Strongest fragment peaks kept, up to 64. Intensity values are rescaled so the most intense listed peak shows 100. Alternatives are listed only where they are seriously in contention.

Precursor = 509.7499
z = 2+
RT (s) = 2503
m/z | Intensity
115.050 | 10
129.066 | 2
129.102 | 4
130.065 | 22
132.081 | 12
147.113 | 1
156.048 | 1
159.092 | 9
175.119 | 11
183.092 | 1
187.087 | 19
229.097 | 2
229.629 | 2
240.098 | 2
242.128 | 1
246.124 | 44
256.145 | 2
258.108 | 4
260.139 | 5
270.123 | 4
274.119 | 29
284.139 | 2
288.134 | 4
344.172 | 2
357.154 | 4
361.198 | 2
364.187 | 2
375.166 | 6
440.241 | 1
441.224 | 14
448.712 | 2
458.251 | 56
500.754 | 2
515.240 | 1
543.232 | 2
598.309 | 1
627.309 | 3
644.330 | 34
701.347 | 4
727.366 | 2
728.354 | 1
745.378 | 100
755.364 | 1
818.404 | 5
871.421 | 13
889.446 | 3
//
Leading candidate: SWTWPWR, secure, 99%
Modifications: none
Molecular formula: C51H63N13O10
Calculated monoisotopic mass: 1017.4821 Da
Precursor error: +3.1 ppm
Order not fixed by the main ion series: S1-W2
Identified fragments:
y1	175.119
y2	361.198
y3	458.251
y4	644.330
y5	745.378
b2	274.119
b3	375.166
y2-NH3	344.172
y3-H2O	440.241
y3-NH3	441.224
y4-NH3	627.309
y5-H2O	727.366
y5-NH3	728.354
y5-H2O 2+	364.187
b3-H2O	357.154
b4-H2O	543.232
a2	246.124
int(WP-CO)	256.145
int(WT-CO)	260.139
int(WT-H2O)	270.123
int(WP)	284.139
int(WT)	288.134
immonium W	159.092

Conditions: Sampled organism(s): Akkermansia muciniphila ATCC BAA-835. Recorded for this sample: strain: MucT (ATCC BAA-835); material: cells; medium: basal medium; treatment: vehicle control; time: 12 h. Proteolysis was carried out with trypsin. Fragment spectra were generated by HCD and measured on Orbitrap Exploris 480.